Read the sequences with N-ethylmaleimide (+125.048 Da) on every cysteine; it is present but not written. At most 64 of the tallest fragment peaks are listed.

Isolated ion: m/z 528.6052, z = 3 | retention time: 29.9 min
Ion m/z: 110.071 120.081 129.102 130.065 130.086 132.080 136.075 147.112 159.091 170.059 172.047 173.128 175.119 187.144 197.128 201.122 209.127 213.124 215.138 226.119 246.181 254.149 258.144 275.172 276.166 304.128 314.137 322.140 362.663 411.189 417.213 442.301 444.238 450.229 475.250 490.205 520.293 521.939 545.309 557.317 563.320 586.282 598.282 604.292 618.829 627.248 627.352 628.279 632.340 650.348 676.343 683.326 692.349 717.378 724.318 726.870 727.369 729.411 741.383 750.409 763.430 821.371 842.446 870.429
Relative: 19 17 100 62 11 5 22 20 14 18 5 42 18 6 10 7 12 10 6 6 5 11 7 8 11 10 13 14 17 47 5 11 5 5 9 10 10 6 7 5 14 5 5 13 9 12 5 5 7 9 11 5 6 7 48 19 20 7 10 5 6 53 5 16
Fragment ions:
y1 +R: 175.12
y3 +CS: 490.21
y4^2+ +H: 314.14
y5 +P: 724.32
y5^2+: 362.66
y6 +P: 821.37
y6^2+: 411.19
y11^2+: 692.35
b2 +SI: 201.12
b6: 650.35
b7 +L: 763.43
b6-H2O: 632.34
a2: 173.13
internal GYT-H2O: 304.13
internal GYT: 322.14
Imm-H: 110.07
Imm-Y: 136.08
Best hit: SIKGYTLPPHCSR
Chance of being right: 99%
PTMs: only the fixed ones | Intensity explained: 37% | Source protein: Creatine kinase M-type (Ckm, P00564) | Protein positions: 136-148 | Species: Rattus norvegicus

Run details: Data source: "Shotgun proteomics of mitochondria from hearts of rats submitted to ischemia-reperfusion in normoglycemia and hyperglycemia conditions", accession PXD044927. The origin of the sample is Rattus norvegicus. Sample conditions: material: cardiac mitochondria; treatment: ex vivo ischemia-reperfusion; medium: hyperglycemic Krebs-Henseleit buffer. Digestion was done with trypsin. Measured on Q Exactive HF.